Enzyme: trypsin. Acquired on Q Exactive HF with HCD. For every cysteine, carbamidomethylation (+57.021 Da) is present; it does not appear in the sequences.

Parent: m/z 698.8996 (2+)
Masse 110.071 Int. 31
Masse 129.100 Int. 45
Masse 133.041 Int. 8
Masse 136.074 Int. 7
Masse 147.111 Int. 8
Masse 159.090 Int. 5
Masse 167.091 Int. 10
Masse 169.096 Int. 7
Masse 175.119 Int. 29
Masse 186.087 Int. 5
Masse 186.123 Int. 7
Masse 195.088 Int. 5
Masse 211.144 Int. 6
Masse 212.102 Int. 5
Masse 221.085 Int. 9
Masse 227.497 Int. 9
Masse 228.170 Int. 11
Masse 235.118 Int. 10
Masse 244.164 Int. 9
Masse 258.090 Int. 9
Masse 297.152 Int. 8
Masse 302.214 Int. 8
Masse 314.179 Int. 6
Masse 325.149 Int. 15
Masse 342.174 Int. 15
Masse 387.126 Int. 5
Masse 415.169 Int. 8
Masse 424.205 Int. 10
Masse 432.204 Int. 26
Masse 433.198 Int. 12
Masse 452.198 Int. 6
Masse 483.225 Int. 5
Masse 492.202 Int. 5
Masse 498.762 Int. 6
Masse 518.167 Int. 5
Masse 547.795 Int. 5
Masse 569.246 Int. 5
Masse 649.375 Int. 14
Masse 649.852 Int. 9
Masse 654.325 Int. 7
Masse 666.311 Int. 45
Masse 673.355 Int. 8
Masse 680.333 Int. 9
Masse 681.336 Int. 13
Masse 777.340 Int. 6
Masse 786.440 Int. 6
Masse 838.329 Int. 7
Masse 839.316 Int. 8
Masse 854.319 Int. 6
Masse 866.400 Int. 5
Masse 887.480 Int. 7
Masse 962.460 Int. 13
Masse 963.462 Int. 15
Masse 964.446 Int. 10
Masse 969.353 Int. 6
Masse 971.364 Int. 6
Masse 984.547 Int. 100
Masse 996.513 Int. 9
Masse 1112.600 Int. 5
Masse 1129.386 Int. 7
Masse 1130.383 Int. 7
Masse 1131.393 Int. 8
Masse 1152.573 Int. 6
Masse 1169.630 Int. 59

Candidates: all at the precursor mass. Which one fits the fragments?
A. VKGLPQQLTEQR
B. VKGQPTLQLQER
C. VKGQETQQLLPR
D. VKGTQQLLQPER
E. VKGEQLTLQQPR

Answer: B
How many b and y ions match? 5 for A, 9 for B, 6 for C, 5 for D and 5 for E.

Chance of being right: 99%
Annotated peaks: {"984.55": "y8", "1169.63": "y10", "175.12": "y1", "649.38": "y11^2", "228.17": "b2", "673.36": "y5", "887.48": "y7", "211.14": "b2-NH3", "786.44": "y6", "547.80": "y9-H2O^2", "1112.60": "y9"}